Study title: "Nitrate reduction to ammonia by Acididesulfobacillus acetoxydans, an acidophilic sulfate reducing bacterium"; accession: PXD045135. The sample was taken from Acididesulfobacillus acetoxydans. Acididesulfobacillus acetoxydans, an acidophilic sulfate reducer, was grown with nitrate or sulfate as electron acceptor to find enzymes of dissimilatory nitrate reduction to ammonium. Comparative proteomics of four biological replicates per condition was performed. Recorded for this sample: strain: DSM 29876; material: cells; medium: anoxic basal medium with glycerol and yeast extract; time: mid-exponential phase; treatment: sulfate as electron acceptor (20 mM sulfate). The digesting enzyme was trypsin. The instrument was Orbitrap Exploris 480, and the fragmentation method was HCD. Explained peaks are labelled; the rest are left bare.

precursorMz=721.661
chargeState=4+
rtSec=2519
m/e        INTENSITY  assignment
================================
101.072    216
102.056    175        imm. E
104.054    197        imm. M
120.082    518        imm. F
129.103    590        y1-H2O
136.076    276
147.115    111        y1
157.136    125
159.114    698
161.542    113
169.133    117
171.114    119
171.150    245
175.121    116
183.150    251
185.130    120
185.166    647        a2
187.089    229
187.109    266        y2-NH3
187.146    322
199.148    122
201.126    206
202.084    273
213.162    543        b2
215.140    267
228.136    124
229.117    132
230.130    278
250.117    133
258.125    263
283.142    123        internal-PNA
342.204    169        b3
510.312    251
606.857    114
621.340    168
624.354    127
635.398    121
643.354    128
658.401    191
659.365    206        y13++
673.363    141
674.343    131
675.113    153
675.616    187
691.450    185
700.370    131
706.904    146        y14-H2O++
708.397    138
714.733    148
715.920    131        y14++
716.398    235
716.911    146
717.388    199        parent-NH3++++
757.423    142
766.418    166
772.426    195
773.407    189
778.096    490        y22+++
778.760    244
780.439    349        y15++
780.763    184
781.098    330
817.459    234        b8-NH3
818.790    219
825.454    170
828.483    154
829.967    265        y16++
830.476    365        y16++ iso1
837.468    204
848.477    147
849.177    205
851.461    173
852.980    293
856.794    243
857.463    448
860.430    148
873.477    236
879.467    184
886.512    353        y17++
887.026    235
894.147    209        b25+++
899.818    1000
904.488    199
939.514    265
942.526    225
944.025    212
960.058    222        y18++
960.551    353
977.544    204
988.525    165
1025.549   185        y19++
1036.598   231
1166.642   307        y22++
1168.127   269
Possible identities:
* VLEPLPNAMFLVELANGHKVLAHVSGK: highly likely, 90%
Mods: none; Formula: C132H215N35O35S; Bonds covered: 12 of 26; Taxon: Acididesulfobacillus acetoxydans